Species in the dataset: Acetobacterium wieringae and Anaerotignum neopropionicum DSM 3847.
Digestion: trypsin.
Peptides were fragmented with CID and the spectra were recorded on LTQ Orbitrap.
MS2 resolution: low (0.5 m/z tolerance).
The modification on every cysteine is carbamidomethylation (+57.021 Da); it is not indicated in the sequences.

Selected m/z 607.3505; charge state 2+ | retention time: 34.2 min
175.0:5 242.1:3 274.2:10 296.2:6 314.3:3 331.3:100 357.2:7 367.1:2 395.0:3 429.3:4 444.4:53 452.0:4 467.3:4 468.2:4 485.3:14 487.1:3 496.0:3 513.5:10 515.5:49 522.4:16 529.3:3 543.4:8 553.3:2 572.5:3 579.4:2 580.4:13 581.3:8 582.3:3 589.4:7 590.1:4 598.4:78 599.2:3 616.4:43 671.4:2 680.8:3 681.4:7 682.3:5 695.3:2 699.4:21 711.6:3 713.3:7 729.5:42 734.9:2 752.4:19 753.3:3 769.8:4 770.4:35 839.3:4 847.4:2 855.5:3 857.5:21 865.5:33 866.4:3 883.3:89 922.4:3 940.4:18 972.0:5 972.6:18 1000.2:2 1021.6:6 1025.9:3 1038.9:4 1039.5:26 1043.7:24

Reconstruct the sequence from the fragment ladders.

Taking the precursor at m/z 607.3505 with its charge of 2+, we get a neutral mass of 1212.686 Da.

From a start of water plus a proton (19.018), the y ions read from the C-terminal end:
y1 175.0: +156.0 = R
y2 274.2: +99.2 = V
y3 331.3: +57.1 = G
y4 444.4: +113.1 = L/I
y5 515.5: +71.1 = A
y6 616.4: +100.9 = T
y7 729.5: +113.1 = L/I
y8 857.5: +128.0 = K/Q
y9 972.6: +115.1 = D
y10 1043.7: +71.1 = A
From the last y ion up to MH+: 170.0 = a gap that may be A + V, or G + L/I (this step gives no order)

Starting from a proton (1.007), the b series reads from the N-terminus:
b 242.1: +241.1 = a gap that may be K/Q + L/I (this step gives no order)
b 357.2: +115.1 = D
b 485.3: +128.1 = K/Q
b 699.4: +214.1 = a gap that may be D + V, or L/I + T (this step gives no order)
b 770.4: +71.0 = A
b 940.4: +170.0 = a gap that may be A + V, or G + L/I (this step gives no order)
b 1039.5: +99.1 = V
Remainder from the last b ion to MH+ minus water: 156.2 = R

So far the sequence reads [170.0 Da]AD(K/Q)LTALGVR, with masses in place of the unread parts. L = Leu or Ile.

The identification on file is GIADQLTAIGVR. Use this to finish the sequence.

170.0 Da is GI, whose residues add up to 170.106.
Total: 1212.683 Da calculated, 1212.686 Da from the precursor.

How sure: 0.99
Peak assignments: y1 = 175.0 | y2 = 274.2 | y3 = 331.3 | y4 = 444.4 | y5 = 515.5 | y6 = 616.4 | y7 = 729.5 | y8 = 857.5 | y8^2 = 429.3 | y9 = 972.6 | y10 = 1043.7 | y10^2 = 522.4 | b3 = 242.1 | b4 = 357.2 | b5 = 485.3 | b7 = 699.4 | b8 = 770.4 | b10 = 940.4 | b11 = 1039.5 | y3-NH3 = 314.3 | y10-H2O^2 = 513.5 | b5-H2O = 467.3 | b5-NH3 = 468.2 | b6-H2O = 580.4 | b7-H2O = 681.4 | b8-H2O = 752.4 | b9-H2O = 865.5 | b11-H2O = 1021.6 | a7 = 671.4 | a9 = 855.5